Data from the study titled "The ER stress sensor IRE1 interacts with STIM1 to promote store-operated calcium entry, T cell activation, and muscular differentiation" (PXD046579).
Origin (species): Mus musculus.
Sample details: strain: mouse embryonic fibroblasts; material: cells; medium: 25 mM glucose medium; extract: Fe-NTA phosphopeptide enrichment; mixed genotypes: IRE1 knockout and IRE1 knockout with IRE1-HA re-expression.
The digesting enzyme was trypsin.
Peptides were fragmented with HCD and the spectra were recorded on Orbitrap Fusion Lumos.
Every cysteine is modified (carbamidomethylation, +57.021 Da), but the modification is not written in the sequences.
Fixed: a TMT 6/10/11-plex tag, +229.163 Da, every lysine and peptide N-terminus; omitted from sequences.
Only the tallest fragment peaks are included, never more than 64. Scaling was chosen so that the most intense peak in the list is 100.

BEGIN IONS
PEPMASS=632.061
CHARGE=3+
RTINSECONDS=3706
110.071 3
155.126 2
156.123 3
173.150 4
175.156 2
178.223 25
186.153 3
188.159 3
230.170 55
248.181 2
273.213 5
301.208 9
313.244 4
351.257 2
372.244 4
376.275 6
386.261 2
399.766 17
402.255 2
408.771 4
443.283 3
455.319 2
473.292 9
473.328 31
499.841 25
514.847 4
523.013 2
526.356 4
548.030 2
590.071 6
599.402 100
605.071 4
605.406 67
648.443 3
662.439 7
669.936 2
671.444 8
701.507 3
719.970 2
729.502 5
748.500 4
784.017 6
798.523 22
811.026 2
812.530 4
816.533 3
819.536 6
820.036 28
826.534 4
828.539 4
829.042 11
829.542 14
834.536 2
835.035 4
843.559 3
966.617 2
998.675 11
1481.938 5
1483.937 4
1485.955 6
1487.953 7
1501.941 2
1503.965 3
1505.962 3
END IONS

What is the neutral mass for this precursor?
First m/z − 1.00728, then × 3: 1893.161 Da.

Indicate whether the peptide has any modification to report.
Yes. What should be reported: phosphorylation on S4.

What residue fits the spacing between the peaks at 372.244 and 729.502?
They sit 357.258 apart, and that matches lysine (K) with a TMT 6/10/11-plex tag (residue mass 357.258).

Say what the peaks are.
| m/z | ion |
|---|---|
| 599.402 | parent-H3PO4+++ |
| 230.170 | intact tag |
| 473.328 | y2 |
| 499.841 | y5++ |
| 798.523 | b4-H3PO4 |
| 399.766 | b4-H3PO4++ |
| 998.675 | y5 |
| 301.208 | b1 |
| 662.439 | b7-H3PO4++ |
| 376.275 | y1 |
| 273.213 | a1 |
| 729.502 | b3 |
| 372.244 | b2 |
| 526.356 | internal PAK |
| 748.500 | y8-H3PO4++ |
| 701.507 | a3 |
| 455.319 | y2-H2O |
| 966.617 | b6-H3PO4 |

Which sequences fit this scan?
AAKS(+79.97)PAKPK
Confidence in the match: 0.99

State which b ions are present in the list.
b1, b2 and b3.

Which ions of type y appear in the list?
y1, y2 and y5.

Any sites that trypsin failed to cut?
n = 1; after K3.